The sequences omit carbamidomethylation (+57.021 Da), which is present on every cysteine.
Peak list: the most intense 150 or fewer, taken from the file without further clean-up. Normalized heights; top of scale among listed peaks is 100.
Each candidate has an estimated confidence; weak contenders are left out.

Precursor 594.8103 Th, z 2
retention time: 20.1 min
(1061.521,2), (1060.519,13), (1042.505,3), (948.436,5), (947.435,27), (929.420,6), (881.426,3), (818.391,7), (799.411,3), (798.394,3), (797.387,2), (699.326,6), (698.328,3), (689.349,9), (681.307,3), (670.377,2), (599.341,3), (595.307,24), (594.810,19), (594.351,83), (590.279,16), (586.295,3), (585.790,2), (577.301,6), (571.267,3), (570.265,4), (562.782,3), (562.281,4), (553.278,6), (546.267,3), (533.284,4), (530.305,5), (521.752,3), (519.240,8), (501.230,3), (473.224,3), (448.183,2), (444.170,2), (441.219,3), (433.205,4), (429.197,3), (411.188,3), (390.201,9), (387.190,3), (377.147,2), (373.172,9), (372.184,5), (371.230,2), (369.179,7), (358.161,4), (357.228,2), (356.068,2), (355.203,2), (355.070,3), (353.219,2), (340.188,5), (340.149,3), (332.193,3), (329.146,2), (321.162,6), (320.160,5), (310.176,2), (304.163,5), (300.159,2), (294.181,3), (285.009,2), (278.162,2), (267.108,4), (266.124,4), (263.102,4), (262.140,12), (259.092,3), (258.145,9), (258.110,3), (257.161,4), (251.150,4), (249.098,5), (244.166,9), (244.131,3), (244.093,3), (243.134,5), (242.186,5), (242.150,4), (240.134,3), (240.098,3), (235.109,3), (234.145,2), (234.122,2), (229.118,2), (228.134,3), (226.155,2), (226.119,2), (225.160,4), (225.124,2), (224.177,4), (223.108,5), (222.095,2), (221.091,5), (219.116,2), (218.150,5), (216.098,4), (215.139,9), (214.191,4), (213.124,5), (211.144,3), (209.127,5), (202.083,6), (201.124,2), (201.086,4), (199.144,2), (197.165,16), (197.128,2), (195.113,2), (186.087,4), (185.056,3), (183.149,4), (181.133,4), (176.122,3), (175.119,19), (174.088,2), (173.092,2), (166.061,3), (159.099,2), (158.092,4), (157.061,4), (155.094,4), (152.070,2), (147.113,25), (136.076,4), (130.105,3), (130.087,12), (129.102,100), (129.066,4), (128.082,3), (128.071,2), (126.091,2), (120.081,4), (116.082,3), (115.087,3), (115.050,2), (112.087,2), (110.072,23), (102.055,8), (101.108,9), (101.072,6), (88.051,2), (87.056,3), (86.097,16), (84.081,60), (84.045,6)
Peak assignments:
Imm-E-H2O: 84.045
Imm-K-NH3: 84.081
Imm-L/I: 86.097
Imm-Q: 101.072
a(1): 101.108
Imm-E: 102.055
y(1)-H2O: 129.102
y(1)-NH3: 130.087
y(1)-H2O isotope: 130.105
y(1): 147.113
a(2): 214.191
b(2)-H2O: 224.177
b(2)-NH3: 225.160
b(2): 242.186
y(2)-H2O: 244.131
y(2): 262.140
int AEQ: 329.146
int EEV-H2O: 340.149
b(3)-H2O: 353.219
int EEV: 358.161
b(3): 371.230
y(3)-H2O: 372.184
y(3)-NH3: 373.172
y(3): 390.201
int EEVA: 429.197
int AEQD: 444.170
y(4)-H2O: 501.230
y(4): 519.240
b(9)²⁺: 521.752
p-NH3²⁺: 586.295
y(5): 590.279
p²⁺: 594.810
p²⁺ isotope: 595.307
b(5): 599.341
b(6): 670.377
y(6): 689.349
y(7): 818.391
y(8)-H2O: 929.420
y(8): 947.435
y(8) isotope: 948.436
b(9): 1042.505
y(9): 1060.519
y(9) isotope: 1061.521
Match: KIEEVAEQDK
Estimated confidence: 0.99
Modifications: none
Elemental formula: C50H85N13O20
Theoretical neutral mass: 1187.6034 Da
Source protein: Calponin homology domain-containing protein (chdp-1, P91027)
Protein positions: 7-16
Protein's organism: Caenorhabditis elegans
Neutral mass: 1187.606 Da
Residues whose order the peaks leave open: none

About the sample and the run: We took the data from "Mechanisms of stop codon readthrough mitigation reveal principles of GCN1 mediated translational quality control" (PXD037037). Species in the dataset: Caenorhabditis elegans and Homo sapiens. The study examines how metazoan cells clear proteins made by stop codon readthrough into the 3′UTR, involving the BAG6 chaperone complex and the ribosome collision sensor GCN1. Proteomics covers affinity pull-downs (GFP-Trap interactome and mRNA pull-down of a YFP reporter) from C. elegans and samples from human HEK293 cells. For digestion, trypsin was used. Data were collected with HCD fragmentation on Q Exactive HF.